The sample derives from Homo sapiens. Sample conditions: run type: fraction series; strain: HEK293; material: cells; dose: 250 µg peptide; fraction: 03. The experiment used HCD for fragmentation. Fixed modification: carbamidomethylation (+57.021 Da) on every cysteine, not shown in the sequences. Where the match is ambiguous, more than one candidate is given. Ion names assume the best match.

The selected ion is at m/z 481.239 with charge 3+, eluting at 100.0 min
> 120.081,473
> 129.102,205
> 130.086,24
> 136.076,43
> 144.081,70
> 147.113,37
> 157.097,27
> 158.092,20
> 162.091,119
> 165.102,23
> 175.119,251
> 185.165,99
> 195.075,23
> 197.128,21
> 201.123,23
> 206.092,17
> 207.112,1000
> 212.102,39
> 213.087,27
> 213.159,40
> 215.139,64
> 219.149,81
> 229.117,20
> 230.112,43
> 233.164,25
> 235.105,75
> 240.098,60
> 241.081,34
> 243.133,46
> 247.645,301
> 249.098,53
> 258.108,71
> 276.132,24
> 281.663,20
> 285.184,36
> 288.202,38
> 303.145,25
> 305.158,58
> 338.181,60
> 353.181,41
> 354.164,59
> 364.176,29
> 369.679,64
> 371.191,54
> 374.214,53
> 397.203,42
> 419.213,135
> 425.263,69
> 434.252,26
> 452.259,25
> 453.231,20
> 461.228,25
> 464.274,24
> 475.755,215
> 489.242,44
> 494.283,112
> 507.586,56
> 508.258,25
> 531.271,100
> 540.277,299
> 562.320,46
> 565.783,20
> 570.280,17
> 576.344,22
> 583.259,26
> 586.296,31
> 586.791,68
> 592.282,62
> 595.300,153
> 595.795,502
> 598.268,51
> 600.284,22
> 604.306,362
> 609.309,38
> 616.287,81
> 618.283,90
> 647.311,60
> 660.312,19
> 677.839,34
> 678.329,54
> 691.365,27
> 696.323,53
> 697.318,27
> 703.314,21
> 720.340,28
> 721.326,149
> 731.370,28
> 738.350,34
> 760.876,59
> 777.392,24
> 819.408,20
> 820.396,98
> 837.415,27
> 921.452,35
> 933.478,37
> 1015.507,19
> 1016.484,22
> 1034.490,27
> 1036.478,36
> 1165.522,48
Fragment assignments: 207.112 (a(2)) | 595.795 (y(9)-17^2) | 120.081 (Imm-F) | 604.306 (y(9)^2) | 247.645 (y(3)^2) | 540.277 (y(8)^2) | 175.119 (y(1)) | 475.755 (y(7)^2) | 595.300 (y(9)-18^2) | 721.326 (y(5)-17) | 419.213 (y(6)^2) | 494.283 (y(3)) | 531.271 (y(8)-18^2) | 185.165 (internal LV-28) | 820.396 (y(6)-17) | 235.105 (b(2)) | 258.108 (internal QE) | 369.679 (y(5)^2) | 215.139 (internal EL-28) | 592.282 (y(4)-17) | 240.098 (internal QE-18) | 305.158 (y(4)^2) | 371.191 (internal QEL) | 243.133 (internal EL) | 230.112 (internal QE-28) | 136.076 (Imm-Y) | 353.181 (internal QEL-18) | 213.159 (internal LV) | 609.309 (y(4)) | 933.478 (y(7)-17) | 677.839 (y(10)^2) | 738.350 (y(5)) | 720.340 (y(5)-18) | 837.415 (y(6)) | 276.132 (internal FQ) | 201.123 (internal VE-28) | 158.092 (y(1)-17) | 819.408 (y(6)-18) | 229.117 (internal VE)
Leading candidate: SFQELVEDYRR - secure
Elemental formula: C63H96N18O21
Theoretical neutral mass: 1440.6997 Da
Share of listed intensity explained: 68%
Protein match: Histone acetyltransferase type B catalytic subunit (HAT1, O14929)
Protein positions: 401-411
Order taken from the database: Y9-R10